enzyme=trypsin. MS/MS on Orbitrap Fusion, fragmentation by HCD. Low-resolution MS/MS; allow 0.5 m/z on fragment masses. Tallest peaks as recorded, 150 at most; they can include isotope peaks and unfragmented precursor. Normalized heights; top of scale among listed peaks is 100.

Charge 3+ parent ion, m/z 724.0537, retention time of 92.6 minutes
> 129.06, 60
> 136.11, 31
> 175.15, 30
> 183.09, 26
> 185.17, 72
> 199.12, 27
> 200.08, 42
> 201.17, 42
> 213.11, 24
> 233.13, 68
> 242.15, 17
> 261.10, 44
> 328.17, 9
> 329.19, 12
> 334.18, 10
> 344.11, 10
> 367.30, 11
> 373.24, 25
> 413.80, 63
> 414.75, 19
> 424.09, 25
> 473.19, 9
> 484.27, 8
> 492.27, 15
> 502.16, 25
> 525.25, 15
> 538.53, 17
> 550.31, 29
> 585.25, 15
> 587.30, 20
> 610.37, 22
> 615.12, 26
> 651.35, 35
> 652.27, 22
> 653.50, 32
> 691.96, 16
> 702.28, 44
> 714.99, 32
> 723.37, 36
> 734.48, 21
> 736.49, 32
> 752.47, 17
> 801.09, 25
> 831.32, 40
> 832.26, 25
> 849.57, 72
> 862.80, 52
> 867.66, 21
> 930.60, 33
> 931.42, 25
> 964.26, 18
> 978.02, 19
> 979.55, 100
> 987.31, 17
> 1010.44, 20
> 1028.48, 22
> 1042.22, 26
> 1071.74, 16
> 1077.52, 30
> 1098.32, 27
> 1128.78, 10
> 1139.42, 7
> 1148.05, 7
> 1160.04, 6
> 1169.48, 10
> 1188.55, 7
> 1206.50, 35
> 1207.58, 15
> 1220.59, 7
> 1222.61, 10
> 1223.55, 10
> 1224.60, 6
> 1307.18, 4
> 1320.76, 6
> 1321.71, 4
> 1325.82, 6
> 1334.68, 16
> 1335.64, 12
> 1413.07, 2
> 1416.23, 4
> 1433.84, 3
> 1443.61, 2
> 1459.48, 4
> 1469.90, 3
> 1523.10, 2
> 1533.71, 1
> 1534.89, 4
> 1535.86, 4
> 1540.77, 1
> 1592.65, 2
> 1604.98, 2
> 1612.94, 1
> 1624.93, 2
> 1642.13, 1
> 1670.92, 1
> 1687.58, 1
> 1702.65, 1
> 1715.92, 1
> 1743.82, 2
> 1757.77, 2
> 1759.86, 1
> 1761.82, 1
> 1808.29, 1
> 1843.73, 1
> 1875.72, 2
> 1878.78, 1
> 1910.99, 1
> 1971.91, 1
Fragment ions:
175.15 → y(1) +R
373.24 → y(3) +TP
502.16 → y(4) +E
702.28 → y(6) +SL
831.32 → y(7) +E
1077.52 → y(9) +FV
1206.50 → y(10) +E
1334.68 → y(11) +K
1433.84 → y(12) +V
1534.89 → y(13) +T
849.57 → y(14)^2+ +Y
979.55 → y(16)^2+ +PY
653.50 → y(16)^3+
213.11 → b(2) +LV
473.19 → b(4) +PY
484.27 → y(4)-H2O
1188.55 → y(10)-H2O
1222.61 → b(10)-H2O
185.17 → a(2)
930.60 → y(8) or y(15)^2+
136.11 → immonium Y
832.26 → y(7) isotope
1207.58 → y(10) isotope
1335.64 → y(11) isotope
1535.86 → y(13) isotope
Peptide candidates:
- LVPYYTVKEFVESLETPR | 0.99
Modified residues: none
Calculated monoisotopic mass: 2169.1358 Da
Mass error: +1.6 ppm
Share of listed intensity explained: 36%
Bonds covered: 12 of 17
Residues whose order the peaks leave open: L1-V2, P3-Y4, F10-V11, S13-L14, T16-P17